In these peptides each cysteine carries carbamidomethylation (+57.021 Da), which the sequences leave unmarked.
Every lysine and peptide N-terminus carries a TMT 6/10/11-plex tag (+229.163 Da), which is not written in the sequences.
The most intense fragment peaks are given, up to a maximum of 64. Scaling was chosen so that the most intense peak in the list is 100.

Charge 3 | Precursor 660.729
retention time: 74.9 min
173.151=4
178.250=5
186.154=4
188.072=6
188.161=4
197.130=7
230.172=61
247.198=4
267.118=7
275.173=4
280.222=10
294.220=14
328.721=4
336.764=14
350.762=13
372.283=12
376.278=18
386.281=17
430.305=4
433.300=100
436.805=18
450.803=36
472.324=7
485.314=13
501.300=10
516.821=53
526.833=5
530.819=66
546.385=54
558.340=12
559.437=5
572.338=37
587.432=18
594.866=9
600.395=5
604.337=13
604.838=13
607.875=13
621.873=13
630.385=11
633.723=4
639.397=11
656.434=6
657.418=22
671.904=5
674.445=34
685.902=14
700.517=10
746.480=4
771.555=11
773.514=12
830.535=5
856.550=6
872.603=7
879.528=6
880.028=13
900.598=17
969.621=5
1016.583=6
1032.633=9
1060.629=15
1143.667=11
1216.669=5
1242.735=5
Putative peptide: KLAECM(ox)VQIGK [0.99]
Modified residues: oxidation on M6
Elemental formula: C78[13C]12H157N18[15N]3O23S2
Calculated mass: 1979.1516 Da
Explained intensity: 64%
Bonds covered: 10 of 10
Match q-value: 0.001
Protein match: Pyrimidine-nucleoside phosphorylase (Dhaf_3447, B8FPN3)
Organism: Desulfitobacterium hafniense
Residues whose order the peaks leave open: none
Matched peaks: 376.278 [y1]; 433.300 [y2]; 546.385 [y3]; 674.445 [y4]; 773.514 [y5]; 587.432 [b1]; 294.220 [b1^2+]; 700.517 [b2]; 350.762 [b2^2+]; 771.555 [b3]; 386.281 [b3^2+]; 900.598 [b4]; 450.803 [b4^2+]; 1060.629 [b5]; 530.819 [b5^2+]; 604.337 [b6^2+]; 656.434 [y4-H2O]; 657.418 [y4-NH3]; 856.550 [y6-CH4SO]; 1016.583 [y7-CH4SO]; 1216.669 [y9-CH4SO]; 1143.667 [b6-CH4SO]; 1242.735 [b7-CH4SO]; 559.437 [a1]; 872.603 [a4]; 1032.633 [a5]; 639.397 [p-CH4SO^3+]; 230.172 [tag ion]; 604.838 [b6^2+ iso1]

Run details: The sample is from Desulfitobacterium hafniense DCB-2. Conditions of this sample: strain: DCB-2; material: cells; extract: OFF-Gel peptide fraction; fraction: 11. The digesting enzyme was trypsin. Instrument: Orbitrap Fusion Lumos; fragmentation: HCD.